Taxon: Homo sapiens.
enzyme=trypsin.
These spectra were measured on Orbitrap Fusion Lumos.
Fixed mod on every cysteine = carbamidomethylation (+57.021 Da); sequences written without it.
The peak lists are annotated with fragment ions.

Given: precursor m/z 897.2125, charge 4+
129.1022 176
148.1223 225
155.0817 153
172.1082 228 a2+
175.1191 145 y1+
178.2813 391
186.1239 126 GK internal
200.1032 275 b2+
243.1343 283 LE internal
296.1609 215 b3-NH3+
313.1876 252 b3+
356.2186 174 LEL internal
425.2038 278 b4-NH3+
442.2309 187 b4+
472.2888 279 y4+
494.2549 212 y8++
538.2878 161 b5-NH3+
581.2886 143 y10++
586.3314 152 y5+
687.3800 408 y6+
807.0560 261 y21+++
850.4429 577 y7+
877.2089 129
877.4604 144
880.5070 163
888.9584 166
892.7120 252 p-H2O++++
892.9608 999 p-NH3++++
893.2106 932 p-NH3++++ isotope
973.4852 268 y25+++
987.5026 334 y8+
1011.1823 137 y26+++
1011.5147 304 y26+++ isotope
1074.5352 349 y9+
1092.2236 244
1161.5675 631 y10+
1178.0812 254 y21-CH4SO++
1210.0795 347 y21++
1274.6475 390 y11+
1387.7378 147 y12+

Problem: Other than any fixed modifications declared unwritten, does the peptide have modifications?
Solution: Yes. On the peptide: oxidation on M12.

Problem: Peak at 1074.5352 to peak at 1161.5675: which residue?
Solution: The residue matching the gap of 87.0323 is serine (S), residue mass 87.0320.

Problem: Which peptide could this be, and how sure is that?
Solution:
* QALELLGKWKPM(+15.99)DVEDSLELLSSHYTNPTVR | firm

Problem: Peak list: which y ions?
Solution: y1, y4, y5, y6, y7, y8, y9, y10, y11, y12, y21, y25 and y26.

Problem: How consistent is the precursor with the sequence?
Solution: Theoretical m/z 897.2119; mass error +0.7 ppm.